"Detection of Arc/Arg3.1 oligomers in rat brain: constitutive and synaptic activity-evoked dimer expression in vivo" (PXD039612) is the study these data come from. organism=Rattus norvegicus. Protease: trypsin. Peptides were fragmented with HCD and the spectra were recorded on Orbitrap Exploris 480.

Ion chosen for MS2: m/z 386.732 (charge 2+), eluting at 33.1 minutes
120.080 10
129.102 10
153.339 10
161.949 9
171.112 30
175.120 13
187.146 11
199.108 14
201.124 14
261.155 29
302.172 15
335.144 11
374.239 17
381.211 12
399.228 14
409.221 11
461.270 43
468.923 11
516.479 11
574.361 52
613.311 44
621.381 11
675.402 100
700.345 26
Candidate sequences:
1. PTISINK - very high, 99%
Calculated mass: 771.4491 Da | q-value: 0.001 | Neutral mass: 771.449 Da | Termini: one end was not made by the enzyme | Stretches of unproven order: N6-K7
Explained peaks:
120.080 10 unknown
129.102 10 y1-H2O
153.339 10 unknown
161.949 9 unknown
171.112 30 a2
175.120 13 unknown
187.146 11 unknown
199.108 14 b2
201.124 14 int. IS
261.155 29 y2
302.172 15 int. TIS
335.144 11 unknown
374.239 17 y3
381.211 12 b4-H2O
399.228 14 b4
409.221 11 unknown
461.270 43 y4
468.923 11 unknown
516.479 11 unknown
574.361 52 y5
613.311 44 unknown
621.381 11 unknown
675.402 100 y6
700.345 26 unknown